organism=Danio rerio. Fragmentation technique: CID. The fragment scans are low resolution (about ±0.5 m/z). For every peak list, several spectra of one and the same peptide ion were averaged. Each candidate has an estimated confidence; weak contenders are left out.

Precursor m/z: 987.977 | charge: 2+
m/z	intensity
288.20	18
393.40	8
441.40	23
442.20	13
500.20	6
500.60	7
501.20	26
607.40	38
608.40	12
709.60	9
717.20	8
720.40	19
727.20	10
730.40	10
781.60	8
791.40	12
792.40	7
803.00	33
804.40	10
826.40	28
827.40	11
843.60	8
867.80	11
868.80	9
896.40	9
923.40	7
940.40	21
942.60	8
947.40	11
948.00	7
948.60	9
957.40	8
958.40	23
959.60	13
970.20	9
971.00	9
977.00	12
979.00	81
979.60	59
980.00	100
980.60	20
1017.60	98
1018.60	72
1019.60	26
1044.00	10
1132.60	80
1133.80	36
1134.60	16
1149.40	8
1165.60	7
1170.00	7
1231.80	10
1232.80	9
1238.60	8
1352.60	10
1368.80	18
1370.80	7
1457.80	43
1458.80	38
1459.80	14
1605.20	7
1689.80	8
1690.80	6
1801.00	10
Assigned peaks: 288.20 y2 | 607.40 y5 | 720.40 y6 | 791.40 y7 | 1017.60 y9 | 1132.60 y10 | 1231.80 y11 | 1457.80 y13 | 803.00 y14++ | 867.80 y15++ | 843.60 b7 | 958.40 b8 | 1368.80 b12 | 1801.00 b16 | 500.60 y9-H2O++ | 500.20 b4-H2O | 501.20 b4-NH3 | 727.20 b6-NH3 | 826.40 b7-NH3 | 940.40 b8-H2O | 1238.60 b11-NH3 | 979.00 precursor-H2O++ | 608.40 y5 13C | 792.40 y7 13C | 827.40 b7-NH3 13C | 959.60 b8 13C | 1018.60 y9 13C | 1232.80 y11 13C | 1458.80 y13 13C
Peptide: QIEM[+15.9949]PEVDPEAIFGDLR
ID confidence: 99%
Lower-ranked matches: none found
Modifications: oxidation on M4 | Theoretical neutral mass: 1973.9404 Da | Order taken from the database: Q1-I2, P5-E6, P9-E10, F13-D15